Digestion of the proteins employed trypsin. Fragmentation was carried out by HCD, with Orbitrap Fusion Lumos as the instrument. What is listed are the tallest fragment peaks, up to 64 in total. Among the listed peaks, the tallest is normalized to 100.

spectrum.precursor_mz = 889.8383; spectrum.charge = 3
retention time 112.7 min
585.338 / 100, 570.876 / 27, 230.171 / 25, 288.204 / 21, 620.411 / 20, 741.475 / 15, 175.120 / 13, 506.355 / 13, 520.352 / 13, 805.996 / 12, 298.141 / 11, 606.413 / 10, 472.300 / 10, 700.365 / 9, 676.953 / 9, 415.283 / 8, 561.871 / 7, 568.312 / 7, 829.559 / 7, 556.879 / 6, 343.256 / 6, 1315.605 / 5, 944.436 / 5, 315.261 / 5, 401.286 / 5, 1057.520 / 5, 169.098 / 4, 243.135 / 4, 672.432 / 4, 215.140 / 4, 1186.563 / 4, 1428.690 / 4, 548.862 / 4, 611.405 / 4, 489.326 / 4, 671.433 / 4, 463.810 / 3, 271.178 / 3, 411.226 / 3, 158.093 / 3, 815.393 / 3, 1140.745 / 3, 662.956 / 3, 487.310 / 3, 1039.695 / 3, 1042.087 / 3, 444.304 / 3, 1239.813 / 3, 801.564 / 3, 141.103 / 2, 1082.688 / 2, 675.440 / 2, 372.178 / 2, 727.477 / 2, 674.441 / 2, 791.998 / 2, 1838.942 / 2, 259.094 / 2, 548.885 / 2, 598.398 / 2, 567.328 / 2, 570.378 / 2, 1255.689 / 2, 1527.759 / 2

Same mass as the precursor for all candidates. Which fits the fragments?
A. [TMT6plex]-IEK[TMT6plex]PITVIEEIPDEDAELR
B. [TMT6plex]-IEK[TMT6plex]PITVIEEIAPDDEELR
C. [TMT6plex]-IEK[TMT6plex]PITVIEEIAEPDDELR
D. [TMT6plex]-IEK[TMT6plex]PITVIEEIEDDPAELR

D.

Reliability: 0.99
Peak assignments:
ion	m/z
int(PA-CO)	141.10
y1-NH3	158.09
int(PA)	169.10
y1	175.12
int(IT)	215.14
cleaved tag	230.17
int(IE)	243.14
int(EE)	259.09
y2-NH3	271.18
y2	288.20
int(PAE)	298.14
a1	315.26
b1	343.26
int(IEE)	372.18
int(PAEL)	411.23
b3^2	415.28
a2	444.30
b4^2	463.81
b2	472.30
int(EK[TMT6plex])	487.31
b5^2	520.35
b6-H2O^2	561.87
y5-H2O	567.33
y5-NH3	568.31
b6^2	570.88
y5	585.34
b7-H2O^2	611.41
b7^2	620.41
b8^2	676.95
y6	700.37
b9^2	741.48
a3	801.56
b10^2	806.00
y7	815.39
b3	829.56
y8	944.44
b5	1039.70
b14^2	1042.09
y9	1057.52
b6	1140.75
y10	1186.56
b7	1239.81
y11	1315.61
y12	1428.69
y13	1527.76
y16	1838.94